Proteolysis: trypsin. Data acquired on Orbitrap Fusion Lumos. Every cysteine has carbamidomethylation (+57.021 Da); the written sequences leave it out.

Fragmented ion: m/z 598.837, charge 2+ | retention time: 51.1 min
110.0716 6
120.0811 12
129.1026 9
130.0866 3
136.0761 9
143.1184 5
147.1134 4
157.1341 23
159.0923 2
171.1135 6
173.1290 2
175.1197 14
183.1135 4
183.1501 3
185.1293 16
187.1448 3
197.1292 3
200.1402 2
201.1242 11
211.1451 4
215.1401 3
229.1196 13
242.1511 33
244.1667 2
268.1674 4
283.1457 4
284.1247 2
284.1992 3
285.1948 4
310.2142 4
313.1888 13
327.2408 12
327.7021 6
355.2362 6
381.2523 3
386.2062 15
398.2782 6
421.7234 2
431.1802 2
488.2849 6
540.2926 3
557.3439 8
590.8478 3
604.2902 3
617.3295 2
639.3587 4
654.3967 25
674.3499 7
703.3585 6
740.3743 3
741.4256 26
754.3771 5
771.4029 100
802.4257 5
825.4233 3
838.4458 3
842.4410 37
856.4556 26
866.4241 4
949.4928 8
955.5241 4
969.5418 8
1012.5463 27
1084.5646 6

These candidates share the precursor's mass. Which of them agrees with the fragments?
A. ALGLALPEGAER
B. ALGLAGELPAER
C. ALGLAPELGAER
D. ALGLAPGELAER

Candidate D, ALGLAPGELAER.

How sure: firm, 99%
What each peak is: 143.1184 = internal LG-CO | 157.1341 = a2 | 171.1135 = internal LG | 175.1197 = y1 | 185.1293 = b2 | 242.1511 = b3 | 284.1247 = internal PGE | 284.1992 = internal LGL | 327.2408 = a4 | 355.2362 = b4 | 386.2062 = y7²⁺ | 421.7234 = y8²⁺ | 488.2849 = y4 | 617.3295 = y5 | 674.3499 = y6 | 754.3771 = y7-NH3 | 771.4029 = y7 | 842.4410 = y8 | 955.5241 = y9 | 1012.5463 = y10
Likely interfering peptide: LDIDSPPITAR (2+), giving 229.1196 = b2 | 557.3439 = y5 | 654.3967 = y6 | 741.4256 = y7 | 856.4556 = y8 | 969.5418 = y9 | 1084.5646 = y10